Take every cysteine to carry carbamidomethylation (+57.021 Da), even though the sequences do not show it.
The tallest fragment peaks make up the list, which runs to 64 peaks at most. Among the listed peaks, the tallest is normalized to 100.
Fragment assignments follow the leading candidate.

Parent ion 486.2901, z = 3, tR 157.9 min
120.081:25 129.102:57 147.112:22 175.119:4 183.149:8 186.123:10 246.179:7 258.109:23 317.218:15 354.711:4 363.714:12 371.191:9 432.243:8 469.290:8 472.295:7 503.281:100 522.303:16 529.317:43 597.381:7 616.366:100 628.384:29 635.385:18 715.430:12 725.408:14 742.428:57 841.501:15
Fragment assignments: 147.11 (y1) | 246.18 (y2) | 317.22 (y3) | 432.24 (y4) | 503.28 (y5) | 616.37 (y6) | 715.43 (y7) | 472.30 (b4) | 529.32 (b5) | 628.38 (b6) | 742.43 (b7) | 841.50 (b8) | 129.10 (y1-H2O) | 725.41 (b7-NH3) | 258.11 (int. ADA) | 371.19 (int. LADA)
Top candidate: KMLVGVNVLADAVK [99%]
Molecular formula: C65H117N17O18S
Monoisotopic mass: 1455.8483 Da
Intensity explained: 82%
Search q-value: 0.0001
Protein match: Chaperonin GroEL (groEL, Q88N55)
Residues: 15-28
Measured neutral mass: 1455.848 Da

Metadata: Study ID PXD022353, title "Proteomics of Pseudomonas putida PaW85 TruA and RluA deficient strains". Sample from Pseudomonas putida KT2440. Conditions of this sample: strain: PaW85 (KT2440 isogenic); material: whole cells; genotype: truA deletion; medium: M9 glucose + casamino acids; time: mid-log phase. Peptides were generated by digestion with trypsin. Instrument for these spectra: LTQ Orbitrap XL.